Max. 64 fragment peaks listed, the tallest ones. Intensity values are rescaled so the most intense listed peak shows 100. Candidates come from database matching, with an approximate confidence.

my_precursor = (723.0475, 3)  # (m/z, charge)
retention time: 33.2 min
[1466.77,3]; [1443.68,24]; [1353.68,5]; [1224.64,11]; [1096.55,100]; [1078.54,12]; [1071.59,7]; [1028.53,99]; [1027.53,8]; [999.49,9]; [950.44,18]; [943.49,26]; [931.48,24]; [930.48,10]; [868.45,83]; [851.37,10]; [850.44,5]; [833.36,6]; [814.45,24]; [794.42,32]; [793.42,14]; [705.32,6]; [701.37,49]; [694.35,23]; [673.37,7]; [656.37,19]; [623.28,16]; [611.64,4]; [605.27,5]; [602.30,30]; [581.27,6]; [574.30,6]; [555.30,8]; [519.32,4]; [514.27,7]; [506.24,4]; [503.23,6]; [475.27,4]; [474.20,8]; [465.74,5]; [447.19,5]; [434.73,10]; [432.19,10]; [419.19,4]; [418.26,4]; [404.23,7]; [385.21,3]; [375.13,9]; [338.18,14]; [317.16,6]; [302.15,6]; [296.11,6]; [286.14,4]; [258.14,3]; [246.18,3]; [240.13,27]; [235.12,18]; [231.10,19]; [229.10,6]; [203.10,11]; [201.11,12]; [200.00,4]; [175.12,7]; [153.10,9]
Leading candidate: KGMDAVVIEKPMPDHTTAVK
Certainty: 99%
Lower-ranked matches: nothing close
Formula: C94H159N25O29S2 | Share of listed intensity explained: 56% | From protein: Acetate kinase (ackA, A0A0B7H073) | Observed mass: 2166.121 Da
Fragment ions:
[1466.77,3] y13+; [1443.68,24] ?; [1353.68,5] y12+; [1224.64,11] y11+; [1096.55,100] y10+; [1078.54,12] y10-H2O+; [1071.59,7] b10+; [1028.53,99] ?; [1027.53,8] ?; [999.49,9] y9+; [950.44,18] ?; [943.49,26] b9+; [931.48,24] ?; [930.48,10] ?; [868.45,83] y8+; [851.37,10] ?; [850.44,5] y8-H2O+; [833.36,6] ?; [814.45,24] b8+; [794.42,32] ?; [793.42,14] ?; [705.32,6] ?; [701.37,49] b7+; [694.35,23] ?; [673.37,7] a7+; [656.37,19] y6+; [623.28,16] internal PDHTTA; [611.64,4] ?; [605.27,5] ?; [602.30,30] b6+; [581.27,6] ?; [574.30,6] a6+; [555.30,8] ?; [519.32,4] y5+; [514.27,7] ?; [506.24,4] ?; [503.23,6] b5+; [475.27,4] ?; [474.20,8] ?; [465.74,5] ?; [447.19,5] ?; [434.73,10] y8++; [432.19,10] b4+; [419.19,4] ?; [418.26,4] y4+; [404.23,7] ?; [385.21,3] internal DAVV; [375.13,9] internal GMDA; [338.18,14] ?; [317.16,6] b3+; [302.15,6] ?; [296.11,6] ?; [286.14,4] internal DAV; [258.14,3] internal EK; [246.18,3] y2+; [240.13,27] internal EK-H2O; [235.12,18] ?; [231.10,19] ?; [229.10,6] internal PM; [203.10,11] internal TT; [201.11,12] internal PM-CO; [200.00,4] ?; [175.12,7] ?; [153.10,9] ?

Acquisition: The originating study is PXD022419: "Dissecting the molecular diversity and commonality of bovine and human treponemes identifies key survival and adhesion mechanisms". The sample: organism: Treponema phagedenis; material: cell pellet. The proteins underwent trypsin digestion. Mass spectrometer: Q Exactive.